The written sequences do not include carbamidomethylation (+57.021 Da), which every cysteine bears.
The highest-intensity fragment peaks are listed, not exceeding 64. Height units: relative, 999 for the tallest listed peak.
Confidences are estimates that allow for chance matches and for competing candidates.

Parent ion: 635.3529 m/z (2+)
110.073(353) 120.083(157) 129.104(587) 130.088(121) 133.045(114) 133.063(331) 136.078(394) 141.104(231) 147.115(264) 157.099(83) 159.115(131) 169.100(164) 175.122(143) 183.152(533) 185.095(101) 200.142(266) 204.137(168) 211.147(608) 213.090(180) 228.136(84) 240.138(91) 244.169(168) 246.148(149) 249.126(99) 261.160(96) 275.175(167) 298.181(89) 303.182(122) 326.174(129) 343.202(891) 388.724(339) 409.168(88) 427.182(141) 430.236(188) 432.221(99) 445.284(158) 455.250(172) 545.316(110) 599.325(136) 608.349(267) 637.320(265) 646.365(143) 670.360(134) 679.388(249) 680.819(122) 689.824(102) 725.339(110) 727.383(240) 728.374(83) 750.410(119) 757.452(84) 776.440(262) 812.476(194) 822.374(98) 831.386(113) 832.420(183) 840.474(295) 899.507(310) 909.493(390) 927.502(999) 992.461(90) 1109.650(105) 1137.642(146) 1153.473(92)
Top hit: RAEIEAGLSPLN
Conf.: 99%
Other candidates: none found
Elemental formula: C54H92N16O19; Calculated mass: 1268.6725 Da; Explained intensity: 37%; Bonds covered: 7 of 11; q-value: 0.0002; Precursor neutral mass: 1268.691 Da; Order not shown by the fragments: R1-E5
Peak assignments: y1+ (133.063), y2-H2O+ (228.136), y2+ (246.148), internal LSP (298.181), y3-NH3+ (326.174), y3+ (343.202), y4+ (430.236), b9-H2O++ (455.250), b5+ (599.325), b6+ (670.360), b7+ (727.383), a8+ (812.476), b8+ (840.474), a9+ (899.507), b9-H2O+ (909.493), b9+ (927.502), a11+ (1109.650), b11+ (1137.642)
Probable co-eluting peptide: HGMTPIICCGETLEQR, charge 3, m/z 634.64; its peaks: y1+ (175.122), y2+ (303.182), b4+ (427.182), y4+ (545.316), b6+ (637.320), y5+ (646.365), b7+ (750.410), y8+ (992.461)

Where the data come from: Experimental condition: material: bacterial cells; medium: meat simulation medium; time: exponential growth phase. Protein digestion was performed with trypsin. Setup: Q Exactive HF-X, HCD.